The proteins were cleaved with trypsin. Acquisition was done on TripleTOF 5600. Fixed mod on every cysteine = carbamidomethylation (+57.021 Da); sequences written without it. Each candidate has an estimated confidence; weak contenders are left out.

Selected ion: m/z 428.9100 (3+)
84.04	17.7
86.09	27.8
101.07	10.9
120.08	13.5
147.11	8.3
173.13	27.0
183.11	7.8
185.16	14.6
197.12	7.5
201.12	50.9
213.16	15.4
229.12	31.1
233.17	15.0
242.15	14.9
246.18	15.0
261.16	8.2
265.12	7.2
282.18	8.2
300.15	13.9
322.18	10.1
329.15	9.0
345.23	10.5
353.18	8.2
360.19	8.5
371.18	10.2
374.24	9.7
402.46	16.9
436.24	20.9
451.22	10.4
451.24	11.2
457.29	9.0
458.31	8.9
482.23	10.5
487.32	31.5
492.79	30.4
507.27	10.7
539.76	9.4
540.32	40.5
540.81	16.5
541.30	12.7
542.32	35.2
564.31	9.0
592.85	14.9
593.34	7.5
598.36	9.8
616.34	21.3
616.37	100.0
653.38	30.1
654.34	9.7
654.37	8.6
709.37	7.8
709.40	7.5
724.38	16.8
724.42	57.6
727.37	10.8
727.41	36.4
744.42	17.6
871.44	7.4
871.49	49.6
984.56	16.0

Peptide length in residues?
Peptide length = 11 residues.

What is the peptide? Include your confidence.
VEAQLQELQVK [secure, 99%]

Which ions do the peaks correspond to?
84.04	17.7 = ?
86.09	27.8 = imm. L/I
101.07	10.9 = ?
120.08	13.5 = ?
147.11	8.3 = y(1)
173.13	27.0 = ?
183.11	7.8 = ?
185.16	14.6 = ?
197.12	7.5 = ?
201.12	50.9 = a(2)
213.16	15.4 = ?
229.12	31.1 = b(2)
233.17	15.0 = ?
242.15	14.9 = ?
246.18	15.0 = y(2)
261.16	8.2 = ?
265.12	7.2 = ?
282.18	8.2 = ?
300.15	13.9 = b(3)
322.18	10.1 = ?
329.15	9.0 = ?
345.23	10.5 = ?
353.18	8.2 = ?
360.19	8.5 = ?
371.18	10.2 = ?
374.24	9.7 = y(3)
402.46	16.9 = ?
436.24	20.9 = ?
451.22	10.4 = ?
451.24	11.2 = ?
457.29	9.0 = ?
458.31	8.9 = ?
482.23	10.5 = ?
487.32	31.5 = y(4)
492.79	30.4 = ?
507.27	10.7 = ?
539.76	9.4 = ?
540.32	40.5 = ?
540.81	16.5 = ?
541.30	12.7 = b(5)
542.32	35.2 = ?
564.31	9.0 = ?
592.85	14.9 = ?
593.34	7.5 = y(10)++
598.36	9.8 = y(5)-H2O
616.34	21.3 = ?
616.37	100.0 = y(5)
653.38	30.1 = ?
654.34	9.7 = ?
654.37	8.6 = ?
709.37	7.8 = ?
709.40	7.5 = ?
724.38	16.8 = ?
724.42	57.6 = ?
727.37	10.8 = ?
727.41	36.4 = y(6)-NH3
744.42	17.6 = y(6)
871.44	7.4 = ?
871.49	49.6 = ?
984.56	16.0 = ?

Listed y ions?
y1, y2, y3, y4, y5, y6 and y10.

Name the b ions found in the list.
b2, b3 and b5.

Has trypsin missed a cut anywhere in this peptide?
None were missed.

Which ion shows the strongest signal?
The identity of the m/z 616.37 peak is y(5): the last 5 residues (ELQVK), charge 1+.